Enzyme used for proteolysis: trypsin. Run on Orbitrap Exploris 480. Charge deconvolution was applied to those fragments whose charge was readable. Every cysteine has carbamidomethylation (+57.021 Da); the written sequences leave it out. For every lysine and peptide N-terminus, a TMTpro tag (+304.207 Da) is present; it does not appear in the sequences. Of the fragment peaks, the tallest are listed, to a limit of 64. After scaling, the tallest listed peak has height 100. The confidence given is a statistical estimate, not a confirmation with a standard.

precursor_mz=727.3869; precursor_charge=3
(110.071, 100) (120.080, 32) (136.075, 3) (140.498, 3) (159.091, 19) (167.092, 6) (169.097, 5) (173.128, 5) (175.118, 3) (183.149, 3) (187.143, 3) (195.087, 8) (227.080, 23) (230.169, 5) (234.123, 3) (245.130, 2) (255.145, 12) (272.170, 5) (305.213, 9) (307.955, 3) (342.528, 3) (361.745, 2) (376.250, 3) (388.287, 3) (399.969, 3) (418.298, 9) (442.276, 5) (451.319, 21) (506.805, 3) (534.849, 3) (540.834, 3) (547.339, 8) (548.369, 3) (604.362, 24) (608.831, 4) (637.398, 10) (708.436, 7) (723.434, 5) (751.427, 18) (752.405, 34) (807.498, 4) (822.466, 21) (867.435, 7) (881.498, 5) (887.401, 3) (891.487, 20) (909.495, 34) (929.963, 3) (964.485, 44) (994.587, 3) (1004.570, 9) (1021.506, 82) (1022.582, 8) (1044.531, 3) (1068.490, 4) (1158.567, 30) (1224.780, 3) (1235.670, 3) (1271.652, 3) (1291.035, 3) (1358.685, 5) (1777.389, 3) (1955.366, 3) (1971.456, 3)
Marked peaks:
m/z 175.118: y1 +R
m/z 272.170: y2 +P
m/z 442.276: y4 +GL
m/z 752.405: y6 +FY
m/z 867.435: y7 +D
m/z 964.485: y8 +P
m/z 1021.506: y9 +G
m/z 1158.567: y10 +H
m/z 1271.652: y11 +L
m/z 1358.685: y12 +S
m/z 418.298: b1 +L
m/z 547.339: b2 +E
m/z 604.362: b3 +G
m/z 751.427: b4 +F
m/z 822.466: b5 +A
m/z 909.495: b6 +S
m/z 1022.582: b7 +L
m/z 608.831: b9++ +HG
m/z 255.145: y2-NH3
m/z 891.487: b6-H2O
m/z 1004.570: b7-H2O
m/z 723.434: a4
m/z 881.498: a6
m/z 994.587: a7
m/z 167.092: int HG-CO
m/z 195.087: int HG
m/z 110.071: imm H
m/z 120.080: imm F
m/z 136.075: imm Y
m/z 305.213: whole tag
Match: LEGFASLHGPDFYGLPR - 99%
Modifications: only the fixed ones; Precursor error: +0.1 ppm; Share of listed intensity explained: 76%; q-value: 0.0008; Precursor neutral mass: 2179.139 Da